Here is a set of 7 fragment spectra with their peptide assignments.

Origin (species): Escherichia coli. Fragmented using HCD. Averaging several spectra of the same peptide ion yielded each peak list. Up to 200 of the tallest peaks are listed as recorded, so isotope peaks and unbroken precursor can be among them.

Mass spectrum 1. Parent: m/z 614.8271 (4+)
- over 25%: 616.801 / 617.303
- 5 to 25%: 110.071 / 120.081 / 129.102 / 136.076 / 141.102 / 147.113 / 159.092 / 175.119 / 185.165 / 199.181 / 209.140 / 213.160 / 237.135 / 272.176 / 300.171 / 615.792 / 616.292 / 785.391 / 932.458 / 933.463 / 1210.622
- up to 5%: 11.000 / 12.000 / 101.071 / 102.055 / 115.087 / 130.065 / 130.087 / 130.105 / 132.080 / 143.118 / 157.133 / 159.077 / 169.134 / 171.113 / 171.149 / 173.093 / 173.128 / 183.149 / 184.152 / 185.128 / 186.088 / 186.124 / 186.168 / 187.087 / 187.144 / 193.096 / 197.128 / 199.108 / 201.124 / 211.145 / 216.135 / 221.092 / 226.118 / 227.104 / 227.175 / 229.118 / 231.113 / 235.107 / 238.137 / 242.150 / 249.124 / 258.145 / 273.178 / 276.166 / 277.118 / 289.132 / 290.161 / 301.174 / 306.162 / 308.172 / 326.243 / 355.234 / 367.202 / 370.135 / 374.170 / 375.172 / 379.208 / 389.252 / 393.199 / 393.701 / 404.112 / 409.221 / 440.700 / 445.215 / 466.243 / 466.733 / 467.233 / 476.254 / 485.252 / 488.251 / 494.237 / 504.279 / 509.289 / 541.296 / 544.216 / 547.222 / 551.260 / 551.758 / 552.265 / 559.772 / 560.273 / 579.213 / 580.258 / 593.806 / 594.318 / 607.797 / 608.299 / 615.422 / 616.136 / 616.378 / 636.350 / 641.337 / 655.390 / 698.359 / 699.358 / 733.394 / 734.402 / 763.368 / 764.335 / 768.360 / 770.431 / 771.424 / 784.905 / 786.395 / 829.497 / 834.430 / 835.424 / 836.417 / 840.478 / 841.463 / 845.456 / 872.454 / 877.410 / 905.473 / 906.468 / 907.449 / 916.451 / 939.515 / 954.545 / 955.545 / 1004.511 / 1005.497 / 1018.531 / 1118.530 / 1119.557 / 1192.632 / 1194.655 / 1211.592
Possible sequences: {"LICGIERPSAGKIWFSGHDITR": 0.90}
Elemental formula: C110H174N32O30S; Calculated monoisotopic mass: 2455.2794 Da; Share of listed intensity explained: 25%; Backbone bonds with an ion: 10 of 21
What each peak is:
  175.119 y_1 +R
  276.166 y_2 +T
  389.252 y_3 +I
  504.279 y_4 +D
  641.337 y_5 +H
  698.359 y_6 +G
  785.391 y_7 +S
  393.199 y_7++
  932.458 y_8 +F
  466.733 y_8++
  1118.530 y_9 +W
  559.772 y_9++
  227.175 b_2 +LI
  186.124 y_3-H2O++
  768.360 y_7-NH3
  551.260 y_9-NH3++
  607.797 y_10-NH3++
  905.473 y_16-H2O++
  476.254 b_9-H2O++
  199.181 a_2
  102.055 Imm-E
  110.071 Imm-H
  120.081 Imm-F
  159.092 Imm-W
  393.701 y_7++ isotope
  467.233 y_8++ isotope
  551.758 y_9-NH3++ isotope
  552.265 y_9-NH3++ 2nd isotope
  560.273 y_9++ isotope
  608.299 y_10-NH3++ isotope
  699.358 y_6 isotope
  786.395 y_7 isotope
  933.463 y_8 isotope

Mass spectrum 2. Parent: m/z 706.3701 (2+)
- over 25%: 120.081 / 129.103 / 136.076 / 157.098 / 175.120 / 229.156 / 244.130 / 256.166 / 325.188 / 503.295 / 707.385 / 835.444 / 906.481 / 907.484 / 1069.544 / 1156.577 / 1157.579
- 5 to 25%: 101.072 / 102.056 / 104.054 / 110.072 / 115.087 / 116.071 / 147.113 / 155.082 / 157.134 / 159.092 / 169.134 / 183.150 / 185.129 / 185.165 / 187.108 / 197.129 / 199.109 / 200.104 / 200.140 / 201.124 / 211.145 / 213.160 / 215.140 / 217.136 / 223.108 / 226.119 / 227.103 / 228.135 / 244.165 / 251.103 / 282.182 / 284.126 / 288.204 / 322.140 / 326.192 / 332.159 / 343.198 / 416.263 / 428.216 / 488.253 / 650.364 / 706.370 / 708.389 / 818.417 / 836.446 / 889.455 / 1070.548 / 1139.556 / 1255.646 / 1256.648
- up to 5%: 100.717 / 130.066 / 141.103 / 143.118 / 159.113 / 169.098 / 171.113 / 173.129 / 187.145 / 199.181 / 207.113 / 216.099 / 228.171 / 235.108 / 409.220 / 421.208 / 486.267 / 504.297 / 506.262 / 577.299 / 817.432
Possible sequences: {"[+43.0058]-IVSYAQGFSQLR": 0.99}
Elemental formula: C63H98N18O19; Calculated monoisotopic mass: 1410.7256 Da; Share of listed intensity explained: 67%; Backbone bonds with an ion: 10 of 11
What each peak is:
  175.120 y_1 +R
  288.204 y_2 +L
  416.263 y_3 +Q
  503.295 y_4 +S
  650.364 y_5 +F
  835.444 y_7 +QG
  906.481 y_8 +A
  1069.544 y_9 +Y
  1156.577 y_10 +S
  1255.646 y_11 +V
  157.098 b_1 +[+43.0058]-I
  256.166 b_2 +V
  343.198 b_3 +S
  506.262 b_4 +Y
  577.299 b_5 +A
  486.267 y_4-NH3
  817.432 y_7-H2O
  818.417 y_7-NH3
  409.220 y_7-H2O++
  889.455 y_8-NH3
  1139.556 y_10-NH3
  325.188 b_3-H2O
  488.253 b_4-H2O
  129.103 a_1
  228.171 a_2
  706.370 precursor++
  159.113 internal VS-CO
  169.098 internal VS-H2O
  187.108 internal VS
  200.104 internal AQ
  207.113 internal YA-CO
  216.099 internal SQ
  223.108 internal SY-CO
  235.108 internal YA
  251.103 internal SY
  322.140 internal SYA
  421.208 internal VSYA
  101.072 Imm-Q
  120.081 Imm-F
  136.076 Imm-Y
  326.192 b_3-H2O isotope
  504.297 y_4 isotope
  836.446 y_7 isotope
  907.484 y_8 isotope
  1070.548 y_9 isotope
  1157.579 y_10 isotope
  1256.648 y_11 isotope

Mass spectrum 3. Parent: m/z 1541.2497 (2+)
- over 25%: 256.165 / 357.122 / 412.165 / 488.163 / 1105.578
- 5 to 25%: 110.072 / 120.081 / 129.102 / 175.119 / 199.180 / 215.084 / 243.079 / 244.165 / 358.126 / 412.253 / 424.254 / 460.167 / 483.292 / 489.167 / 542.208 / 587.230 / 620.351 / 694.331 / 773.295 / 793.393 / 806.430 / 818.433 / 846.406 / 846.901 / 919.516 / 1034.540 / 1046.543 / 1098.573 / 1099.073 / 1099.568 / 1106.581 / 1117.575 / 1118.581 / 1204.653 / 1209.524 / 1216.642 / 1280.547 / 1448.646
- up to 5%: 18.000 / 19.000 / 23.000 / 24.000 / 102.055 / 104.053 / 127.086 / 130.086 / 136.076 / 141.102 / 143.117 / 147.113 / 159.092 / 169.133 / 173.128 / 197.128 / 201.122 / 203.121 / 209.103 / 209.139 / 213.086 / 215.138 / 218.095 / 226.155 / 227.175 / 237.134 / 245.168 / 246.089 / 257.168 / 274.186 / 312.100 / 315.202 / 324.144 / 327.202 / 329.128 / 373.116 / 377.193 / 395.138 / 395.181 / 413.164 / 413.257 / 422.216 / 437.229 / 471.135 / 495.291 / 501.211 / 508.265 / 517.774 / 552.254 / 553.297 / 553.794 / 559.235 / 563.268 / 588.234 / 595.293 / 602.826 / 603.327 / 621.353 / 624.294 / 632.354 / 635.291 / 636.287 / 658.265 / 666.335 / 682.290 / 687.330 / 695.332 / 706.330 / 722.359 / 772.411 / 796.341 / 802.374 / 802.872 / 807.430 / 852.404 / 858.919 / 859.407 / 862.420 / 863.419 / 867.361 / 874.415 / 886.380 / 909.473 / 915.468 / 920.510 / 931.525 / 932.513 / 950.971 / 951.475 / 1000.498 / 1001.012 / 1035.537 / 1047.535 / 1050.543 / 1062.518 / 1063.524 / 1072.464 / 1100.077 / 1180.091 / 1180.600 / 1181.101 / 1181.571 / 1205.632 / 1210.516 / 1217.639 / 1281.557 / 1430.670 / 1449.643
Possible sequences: {"EEYPQSAAIDLRC[+57.0215]VNMVADLWHAPAPK": 0.90}
Elemental formula: C136H209N37O41S2; Calculated monoisotopic mass: 3080.4848 Da; Share of listed intensity explained: 28%; Backbone bonds with an ion: 11 of 26
What each peak is:
  147.113 y_1 +K
  244.165 y_2 +P
  315.202 y_3 +A
  412.253 y_4 +P
  483.292 y_5 +A
  620.351 y_6 +H
  806.430 y_7 +W
  919.516 y_8 +L
  1034.540 y_9 +D
  1105.578 y_10 +A
  1204.653 y_11 +V
  129.102 y_1-H2O
  130.086 y_1-NH3
  226.155 y_2-H2O
  846.406 y_15-NH3++
  102.055 a_1
  256.165 internal AAI
  377.193 internal HAPA
  395.181 internal WHA
  437.229 internal LWH
  508.265 internal LWHA
  552.254 internal DLWH
  104.053 Imm-M
  110.072 Imm-H
  136.076 Imm-Y
  159.092 Imm-W
  245.168 y_2 isotope
  257.168 internal AAI isotope
  413.257 y_4 isotope
  621.353 y_6 isotope
  807.430 y_7 isotope
  846.901 y_15-NH3++ isotope
  920.510 y_8 isotope
  1035.537 y_9 isotope
  1106.581 y_10 isotope

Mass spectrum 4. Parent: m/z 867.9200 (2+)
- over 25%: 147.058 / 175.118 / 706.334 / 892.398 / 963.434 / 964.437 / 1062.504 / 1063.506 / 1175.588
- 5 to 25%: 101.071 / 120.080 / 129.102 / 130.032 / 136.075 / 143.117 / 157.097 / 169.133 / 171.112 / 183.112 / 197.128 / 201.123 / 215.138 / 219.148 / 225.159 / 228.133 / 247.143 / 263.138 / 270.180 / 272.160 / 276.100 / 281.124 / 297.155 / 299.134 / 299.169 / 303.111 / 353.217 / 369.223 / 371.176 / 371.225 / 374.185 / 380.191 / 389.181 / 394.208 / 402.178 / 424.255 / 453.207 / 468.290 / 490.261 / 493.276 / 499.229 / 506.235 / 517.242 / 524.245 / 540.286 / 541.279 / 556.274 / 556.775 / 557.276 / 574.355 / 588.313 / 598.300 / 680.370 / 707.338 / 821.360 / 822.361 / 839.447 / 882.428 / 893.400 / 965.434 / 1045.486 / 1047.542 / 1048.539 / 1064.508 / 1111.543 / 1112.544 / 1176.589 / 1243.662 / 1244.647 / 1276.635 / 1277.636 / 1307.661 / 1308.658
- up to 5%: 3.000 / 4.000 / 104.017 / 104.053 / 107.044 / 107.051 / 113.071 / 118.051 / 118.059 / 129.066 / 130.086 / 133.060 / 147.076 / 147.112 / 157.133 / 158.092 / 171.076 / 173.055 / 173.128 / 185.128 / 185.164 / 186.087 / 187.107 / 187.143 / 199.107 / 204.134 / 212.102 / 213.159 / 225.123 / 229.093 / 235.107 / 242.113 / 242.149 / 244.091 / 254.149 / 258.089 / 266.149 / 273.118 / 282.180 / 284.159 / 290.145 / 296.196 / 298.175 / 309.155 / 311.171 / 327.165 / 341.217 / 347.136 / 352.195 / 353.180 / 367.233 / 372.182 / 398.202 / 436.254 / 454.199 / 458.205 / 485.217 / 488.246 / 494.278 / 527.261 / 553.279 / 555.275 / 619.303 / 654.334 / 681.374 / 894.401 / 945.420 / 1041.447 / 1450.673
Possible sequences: {"[+71.0371]-VGAC[+57.0215]TLVAADSETVDR": 0.99}
Elemental formula: C70H119N21O28S; Calculated monoisotopic mass: 1733.8254 Da; Share of listed intensity explained: 50%; Backbone bonds with an ion: 14 of 15
What each peak is:
  175.118 y_1 +R
  290.145 y_2 +D
  490.261 y_4 +TV
  619.303 y_5 +E
  706.334 y_6 +S
  821.360 y_7 +D
  892.398 y_8 +A
  963.434 y_9 +A
  1062.504 y_10 +V
  1175.588 y_11 +L
  1276.635 y_12 +T
  171.112 b_1 +[+71.0371]-V
  228.133 b_2 +G
  299.169 b_3 +A
  158.092 y_1-NH3
  273.118 y_2-NH3
  945.420 y_9-H2O
  143.117 a_1
  101.071 internal GA-CO
  129.066 internal GA
  173.128 internal TV-CO
  183.112 internal TV-H2O
  185.164 internal LV-CO
  187.143 internal TL-CO
  197.128 internal TL-H2O
  201.123 internal TV
  213.159 internal LV
  215.138 internal TL
  242.149 internal VAA
  707.338 y_6 isotope
  822.361 y_7 isotope
  893.400 y_8 isotope
  894.401 y_8 2nd isotope
  964.437 y_9 isotope
  965.434 y_9 2nd isotope
  1063.506 y_10 isotope
  1064.508 y_10 2nd isotope
  1176.589 y_11 isotope
  1277.636 y_12 isotope

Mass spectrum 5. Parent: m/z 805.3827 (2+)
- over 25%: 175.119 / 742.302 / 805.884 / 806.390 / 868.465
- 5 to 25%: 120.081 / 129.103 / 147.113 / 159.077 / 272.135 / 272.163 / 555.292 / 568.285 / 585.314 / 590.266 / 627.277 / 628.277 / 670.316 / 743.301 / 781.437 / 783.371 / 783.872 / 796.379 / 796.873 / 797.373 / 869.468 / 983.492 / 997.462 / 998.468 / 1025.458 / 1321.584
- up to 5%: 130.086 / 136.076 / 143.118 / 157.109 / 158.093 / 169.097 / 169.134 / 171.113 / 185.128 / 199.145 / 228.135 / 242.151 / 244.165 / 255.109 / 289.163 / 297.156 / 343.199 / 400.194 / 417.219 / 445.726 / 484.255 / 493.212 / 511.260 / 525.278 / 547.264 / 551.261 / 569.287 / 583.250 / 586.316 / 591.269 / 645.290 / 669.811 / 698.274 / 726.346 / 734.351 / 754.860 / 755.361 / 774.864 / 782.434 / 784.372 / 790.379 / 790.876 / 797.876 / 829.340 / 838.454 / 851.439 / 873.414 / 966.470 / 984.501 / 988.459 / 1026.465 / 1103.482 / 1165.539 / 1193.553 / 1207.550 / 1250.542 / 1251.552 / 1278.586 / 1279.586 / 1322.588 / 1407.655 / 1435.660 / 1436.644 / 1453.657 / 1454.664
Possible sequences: {"TGIAFDDSPVPAQNR with a sodium ion in place of a proton (+21.982 Da); the site is not settled": 0.99}
What each peak is:
  175.119 y_1 +R
  289.163 y_2 +N
  417.219 y_3 +Q
  585.314 y_5 +PA
  781.437 y_7 +PV
  868.465 y_8 +S
  983.492 y_9 +D
  669.811 y_12++ +AFD[+21.9819]
  726.346 y_13++ +I
  754.860 y_14++ +G
  159.077 b_2 +TG
  272.163 b_3 +I
  343.199 b_4 +A
  627.277 b_6 +FD[+21.9819]
  742.302 b_7 +D
  829.340 b_8 +S
  1025.458 b_10 +PV
  1193.553 b_12 +PA
  1321.584 b_13 +Q
  1435.660 b_14 +N
  157.109 y_1-H2O
  158.093 y_1-NH3
  272.135 y_2-NH3
  400.194 y_3-NH3
  568.285 y_5-NH3
  851.439 y_8-NH3
  966.470 y_9-NH3
  1103.482 y_10-NH3
  1250.542 y_11-NH3
  244.165 a_3
  997.462 a_10
  1165.539 a_12
  1407.655 a_14
  796.379 precursor-H2O++
  796.873 precursor-NH3++
  143.118 internal GI-CO
  169.097 internal PA
  171.113 internal GI
  185.128 internal IA
  242.151 internal GIA
  297.156 internal PAQ
  120.081 Imm-F
  569.287 y_5-NH3 isotope
  586.316 y_5 isotope
  628.277 b_6 isotope
  743.301 b_7 isotope
  755.361 y_14++ isotope
  782.434 y_7 isotope
  797.373 precursor-NH3++ isotope
  797.876 precursor-NH3++ 2nd isotope
  869.468 y_8 isotope
  984.501 y_9 isotope
  998.468 a_10 isotope
  1026.465 b_10 isotope
  1251.552 y_11-NH3 isotope
  1322.588 b_13 isotope
  1436.644 b_14 isotope

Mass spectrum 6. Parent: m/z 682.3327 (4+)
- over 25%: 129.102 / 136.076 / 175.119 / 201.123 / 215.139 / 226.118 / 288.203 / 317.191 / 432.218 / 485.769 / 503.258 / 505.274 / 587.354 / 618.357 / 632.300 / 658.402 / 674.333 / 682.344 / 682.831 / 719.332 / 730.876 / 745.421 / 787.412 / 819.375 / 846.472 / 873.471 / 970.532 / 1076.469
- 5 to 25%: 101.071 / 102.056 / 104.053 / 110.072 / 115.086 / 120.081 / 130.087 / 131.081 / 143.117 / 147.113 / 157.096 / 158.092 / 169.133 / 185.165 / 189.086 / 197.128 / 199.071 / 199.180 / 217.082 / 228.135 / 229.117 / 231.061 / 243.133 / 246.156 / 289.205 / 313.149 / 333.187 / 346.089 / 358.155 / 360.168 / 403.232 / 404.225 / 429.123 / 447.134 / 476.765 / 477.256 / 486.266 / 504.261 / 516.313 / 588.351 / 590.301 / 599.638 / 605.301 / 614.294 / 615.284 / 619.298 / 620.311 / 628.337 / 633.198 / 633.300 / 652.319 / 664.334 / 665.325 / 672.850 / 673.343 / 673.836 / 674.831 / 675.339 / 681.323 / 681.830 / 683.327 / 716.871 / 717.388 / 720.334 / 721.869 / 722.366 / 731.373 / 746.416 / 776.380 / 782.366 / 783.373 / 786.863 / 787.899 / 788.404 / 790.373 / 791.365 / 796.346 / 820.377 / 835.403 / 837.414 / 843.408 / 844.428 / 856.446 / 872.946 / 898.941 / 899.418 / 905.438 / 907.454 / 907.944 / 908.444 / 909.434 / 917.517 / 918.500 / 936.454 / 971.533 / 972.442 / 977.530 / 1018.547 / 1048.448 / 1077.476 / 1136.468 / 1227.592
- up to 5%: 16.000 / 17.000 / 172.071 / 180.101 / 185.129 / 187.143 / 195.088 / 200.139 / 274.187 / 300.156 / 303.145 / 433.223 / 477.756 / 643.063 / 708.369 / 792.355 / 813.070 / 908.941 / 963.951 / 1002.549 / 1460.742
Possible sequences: {"IEKDWYTLMNT[+57.0215]IINGSASEADAAR": 0.99}
Elemental formula: C117H184N32O41S; Calculated monoisotopic mass: 2725.3017 Da; Share of listed intensity explained: 26%; Backbone bonds with an ion: 13 of 23
What each peak is:
  175.119 y_1 +R
  246.156 y_2 +A
  317.191 y_3 +A
  432.218 y_4 +D
  503.258 y_5 +A
  632.300 y_6 +E
  719.332 y_7 +S
  360.168 y_7++
  790.373 y_8 +A
  1048.448 y_11 +NGS
  716.871 y_14++ +T[+57.0215]II
  243.133 b_2 +IE
  835.403 b_6
  936.454 b_7 +T
  158.092 y_1-NH3
  614.294 y_6-H2O
  615.284 y_6-NH3
  215.139 a_2
  908.444 a_7
  909.434 precursor+++
  102.056 Imm-E
  104.053 Imm-M
  136.076 Imm-Y
  433.223 y_4 isotope
  504.261 y_5 isotope
  633.300 y_6 isotope
  720.334 y_7 isotope
  791.365 y_8 isotope
  792.355 y_8 2nd isotope

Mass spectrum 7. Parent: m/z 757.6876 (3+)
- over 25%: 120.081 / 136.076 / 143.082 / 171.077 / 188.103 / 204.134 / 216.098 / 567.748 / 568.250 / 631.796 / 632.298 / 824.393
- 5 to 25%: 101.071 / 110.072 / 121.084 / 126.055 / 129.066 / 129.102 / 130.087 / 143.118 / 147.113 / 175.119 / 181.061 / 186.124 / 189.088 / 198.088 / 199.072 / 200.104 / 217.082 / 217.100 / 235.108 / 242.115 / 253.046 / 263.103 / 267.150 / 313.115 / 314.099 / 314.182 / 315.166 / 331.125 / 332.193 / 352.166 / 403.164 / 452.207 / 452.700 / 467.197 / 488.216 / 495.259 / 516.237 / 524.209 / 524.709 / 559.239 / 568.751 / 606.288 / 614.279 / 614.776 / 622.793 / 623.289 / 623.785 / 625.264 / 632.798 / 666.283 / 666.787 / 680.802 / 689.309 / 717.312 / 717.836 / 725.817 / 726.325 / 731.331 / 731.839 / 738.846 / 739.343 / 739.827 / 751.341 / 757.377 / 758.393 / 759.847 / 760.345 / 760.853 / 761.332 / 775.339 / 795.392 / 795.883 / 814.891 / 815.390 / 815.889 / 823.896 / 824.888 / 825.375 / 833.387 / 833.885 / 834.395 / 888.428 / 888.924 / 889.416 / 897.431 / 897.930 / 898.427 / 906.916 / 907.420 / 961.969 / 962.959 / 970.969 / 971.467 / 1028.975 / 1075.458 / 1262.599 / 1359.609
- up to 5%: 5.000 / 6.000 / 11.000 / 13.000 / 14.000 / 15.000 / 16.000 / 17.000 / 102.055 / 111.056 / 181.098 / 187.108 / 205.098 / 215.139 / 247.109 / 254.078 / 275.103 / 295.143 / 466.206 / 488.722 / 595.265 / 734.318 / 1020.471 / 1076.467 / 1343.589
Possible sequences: {"NTDFFGLVDGLNFAVQYQGK with a potassium ion in place of a proton (+37.956 Da); the site is not settled": 0.90}
What each peak is:
  1262.599 y_11
  631.796 y_11++
  689.309 y_12++ +D
  738.846 y_13++ +V
  823.896 y_15++ +GL
  897.431 y_16++ +F
  970.969 y_17++ +F
  216.098 b_2 +NT
  331.125 b_3 +D
  625.264 b_5 +FF
  1075.458 y_9-NH3
  623.289 y_11-NH3++
  1359.609 y_12-H2O
  680.802 y_12-NH3++
  814.891 y_15-H2O++
  815.390 y_15-NH3++
  888.428 y_16-H2O++
  888.924 y_16-NH3++
  961.969 y_17-H2O++
  198.088 b_2-H2O
  199.072 b_2-NH3
  313.115 b_3-H2O
  314.099 b_3-NH3
  188.103 a_2
  189.088 internal TD-CO
  205.098 internal FG
  217.082 internal TD
  235.108 internal DF-CO
  263.103 internal DF
  267.150 internal FF-CO
  295.143 internal FF
  352.166 internal FFG
  467.197 internal DFFG
  101.071 Imm-Q
  120.081 Imm-F
  136.076 Imm-Y
  121.084 Imm-F isotope
  217.100 b_2 isotope
  623.785 y_11-NH3++ isotope
  632.298 y_11++ isotope
  632.798 y_11++ 2nd isotope
  739.343 y_13++ isotope
  815.889 y_15-NH3++ isotope
  824.393 y_15++ isotope
  824.888 y_15++ 2nd isotope
  889.416 y_16-NH3++ isotope
  897.930 y_16++ isotope
  898.427 y_16++ 2nd isotope
  971.467 y_17++ isotope
  1076.467 y_9-NH3 isotope